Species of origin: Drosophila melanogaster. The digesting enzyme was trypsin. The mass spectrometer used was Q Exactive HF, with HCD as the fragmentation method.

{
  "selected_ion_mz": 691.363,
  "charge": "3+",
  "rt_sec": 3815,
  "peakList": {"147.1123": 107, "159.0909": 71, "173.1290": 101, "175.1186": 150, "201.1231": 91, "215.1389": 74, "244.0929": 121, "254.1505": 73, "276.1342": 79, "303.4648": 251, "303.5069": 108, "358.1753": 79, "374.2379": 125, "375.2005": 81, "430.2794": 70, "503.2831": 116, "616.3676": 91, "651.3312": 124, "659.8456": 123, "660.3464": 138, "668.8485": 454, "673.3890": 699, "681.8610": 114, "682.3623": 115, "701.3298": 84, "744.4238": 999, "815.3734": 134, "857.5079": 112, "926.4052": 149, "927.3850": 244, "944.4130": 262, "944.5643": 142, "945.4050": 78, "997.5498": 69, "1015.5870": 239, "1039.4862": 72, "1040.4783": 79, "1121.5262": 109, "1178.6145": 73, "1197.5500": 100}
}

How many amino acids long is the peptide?
The peptide is 18 residues long.

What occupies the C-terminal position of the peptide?
Lysine (K)

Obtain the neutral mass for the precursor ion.
2071.067 Da [(m/z − 1.00728) × 3].

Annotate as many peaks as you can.
147.1123 y1 +K | 374.2379 y3 +NI | 503.2831 y4 +E | 616.3676 y5 +I | 673.3890 y6 +G | 744.4238 y7 +A | 857.5079 y8 +I | 1015.5870 y10 +AS | 276.1342 b2 +QF | 375.2005 b3 +V | 701.3298 b5 +YY | 815.3734 b6 +N | 944.4130 b7 +E | 358.1753 b3-17 | 926.4052 b7-18 | 927.3850 b7-17 | 1039.4862 b8-18 | 1040.4783 b8-17 | 1197.5500 b10-18 | 173.1290 internal SI-28 | 201.1231 internal SI | 244.0929 internal NE

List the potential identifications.
QFVYYNELASIAGIENIK
Match probability: 99%

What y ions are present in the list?
y1, y3, y4, y5, y6, y7, y8 and y10.

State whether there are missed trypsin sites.
Zero.